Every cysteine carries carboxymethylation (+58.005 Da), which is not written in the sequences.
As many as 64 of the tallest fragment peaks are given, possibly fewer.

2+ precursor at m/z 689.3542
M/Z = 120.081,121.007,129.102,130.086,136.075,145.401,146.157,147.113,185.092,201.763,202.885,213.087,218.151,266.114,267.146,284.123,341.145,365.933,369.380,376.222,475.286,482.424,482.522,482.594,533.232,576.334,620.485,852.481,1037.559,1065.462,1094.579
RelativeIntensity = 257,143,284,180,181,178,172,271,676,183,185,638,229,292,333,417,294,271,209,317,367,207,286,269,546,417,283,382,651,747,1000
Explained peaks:
y1-H2O	129.102
y1-NH3	130.086
Imm-Y	136.075
y1	147.113
a2	185.092
b2	213.087
y2	218.151
b3-H2O	266.114
b3	284.123
b4	341.145
y4	376.222
y5	475.286
y6	576.334
y8	852.481
y10	1037.559
y11	1094.579
Top hit: DPAGGQYLTVSAAK
Est. probability: 0.99
Also possible: none in contention
Modifications: none; Molecular formula: C60H96N16O21; Theoretical neutral mass: 1376.6936 Da; Mass error: +0.2 ppm; Explained intensity: 61%; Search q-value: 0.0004; Protein match: Nephronectin (Npnt, Q91V88); Position in protein: 446-459; Protein's organism: Mus musculus; Order not fixed by the main ion series: D1-P2, G5-Q6, Y7-L8, S11-A12

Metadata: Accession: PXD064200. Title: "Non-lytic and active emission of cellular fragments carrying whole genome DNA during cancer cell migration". Origin (species): Mus musculus. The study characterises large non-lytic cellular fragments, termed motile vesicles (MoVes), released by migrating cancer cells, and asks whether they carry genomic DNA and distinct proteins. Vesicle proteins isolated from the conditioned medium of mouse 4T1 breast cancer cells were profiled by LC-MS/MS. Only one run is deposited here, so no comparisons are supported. Proteins were subjected to digestion with trypsin. Spectrometer: Orbitrap Fusion.